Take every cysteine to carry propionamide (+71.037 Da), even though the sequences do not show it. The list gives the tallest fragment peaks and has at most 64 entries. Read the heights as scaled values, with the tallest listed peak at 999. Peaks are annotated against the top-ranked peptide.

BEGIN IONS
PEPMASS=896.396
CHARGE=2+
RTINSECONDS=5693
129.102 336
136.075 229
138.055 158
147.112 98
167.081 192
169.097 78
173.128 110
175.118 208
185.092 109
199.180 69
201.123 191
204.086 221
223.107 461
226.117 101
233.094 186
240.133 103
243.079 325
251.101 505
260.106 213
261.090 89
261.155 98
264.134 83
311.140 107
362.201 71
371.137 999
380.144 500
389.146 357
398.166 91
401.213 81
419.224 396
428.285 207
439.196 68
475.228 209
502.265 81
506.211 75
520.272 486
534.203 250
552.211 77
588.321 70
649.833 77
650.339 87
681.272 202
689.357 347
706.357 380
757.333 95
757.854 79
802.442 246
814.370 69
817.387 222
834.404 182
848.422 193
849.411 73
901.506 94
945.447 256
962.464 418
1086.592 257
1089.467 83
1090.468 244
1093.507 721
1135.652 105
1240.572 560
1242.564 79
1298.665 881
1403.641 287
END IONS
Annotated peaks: 129.102 is y1-H2O | 136.075 is immonium Y | 147.112 is y1 | 233.094 is a2 | 243.079 is b2-H2O | 260.106 is internal MQ | 261.090 is b2 | 261.155 is y2 | 311.140 is internal YF | 362.201 is y3 | 371.137 is b3-H2O | 389.146 is b3 | 401.213 is y4-H2O | 419.224 is y4 | 439.196 is internal QYF | 502.265 is y5-H2O | 520.272 is y5 | 534.203 is b4-H2O | 552.211 is b4 | 681.272 is b5-H2O | 706.357 is y6 | 817.387 is y7-NH3 | 834.404 is y7 | 945.447 is y8-NH3 | 962.464 is y8 | 1093.507 is y9 | 1240.572 is y10 | 1403.641 is y11
Peptide: EMQYFMQQWTGTNK (prob. 99%)
Modifications: none | Chemical formula: C79H114N20O24S2 | Monoisotopic mass: 1790.7756 Da

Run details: The sample is from Homo sapiens. Experimental condition: material: brain tissue, Brodmann area 39; extract: sarkosyl-insoluble fraction; clinical group: corticobasal degeneration. Digest: trypsin. The measurements used Q Exactive HF as the mass spectrometer and HCD for fragmentation.